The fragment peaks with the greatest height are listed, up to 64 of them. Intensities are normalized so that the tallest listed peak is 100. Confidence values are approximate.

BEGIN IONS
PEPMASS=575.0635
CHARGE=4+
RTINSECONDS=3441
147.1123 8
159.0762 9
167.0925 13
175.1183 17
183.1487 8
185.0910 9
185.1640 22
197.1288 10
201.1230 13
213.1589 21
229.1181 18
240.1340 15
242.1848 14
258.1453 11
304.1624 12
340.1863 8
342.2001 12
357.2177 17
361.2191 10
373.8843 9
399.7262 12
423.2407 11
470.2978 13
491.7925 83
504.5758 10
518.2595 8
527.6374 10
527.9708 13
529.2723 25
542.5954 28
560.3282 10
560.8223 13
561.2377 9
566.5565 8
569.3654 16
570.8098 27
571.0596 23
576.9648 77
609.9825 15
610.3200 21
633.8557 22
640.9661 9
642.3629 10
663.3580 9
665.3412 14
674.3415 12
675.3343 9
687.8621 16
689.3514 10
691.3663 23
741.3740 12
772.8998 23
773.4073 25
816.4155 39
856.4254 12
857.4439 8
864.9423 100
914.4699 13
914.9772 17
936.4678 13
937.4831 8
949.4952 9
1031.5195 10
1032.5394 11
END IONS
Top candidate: KEVIVPSYDFHPIRPTTAAR
How sure: near certain, 99%
Competing matches: none
Modified residues: none; Formula: C105H165N29O29; Calculated monoisotopic mass: 2296.2328 Da; Precursor mass error: -3.4 ppm; Matched intensity: 66%; Bonds covered: 11 of 19; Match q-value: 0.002; Neutral mass: 2296.225 Da; Stretches of unproven order: K1-E2, P12-A19
Annotated peaks: {"y1": 175.1183, "int. PS": 185.0910, "int. VI-CO": 185.1640, "int. VP": 197.1288, "int. EV-CO": 201.1230, "int. VI": 213.1589, "int. EV": 229.1181, "b2-H2O": 240.1340, "b2": 258.1453, "b3-NH3": 340.1863, "int. EVI": 342.2001, "b3": 357.2177, "y10^3": 373.8843, "b4": 470.2978, "y9^2": 491.7925, "y10^2": 560.3282, "b5": 569.3654, "parent-NH3^4": 570.8098, "parent-NH3^4 isotope": 571.0596, "y15^3": 576.9648, "y16^3": 609.9825, "y16^3 isotope": 610.3200, "y11^2": 633.8557, "y12^2": 691.3663, "y13^2": 772.8998, "y13^2 isotope": 773.4073, "y14^2": 816.4155, "y15-NH3^2": 856.4254, "y15^2": 864.9423, "y16^2": 914.4699, "y16^2 isotope": 914.9772}

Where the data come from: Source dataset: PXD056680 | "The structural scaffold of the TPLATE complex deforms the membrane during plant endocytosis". Species sampled: Arabidopsis thaliana. Protein cleavage by trypsin.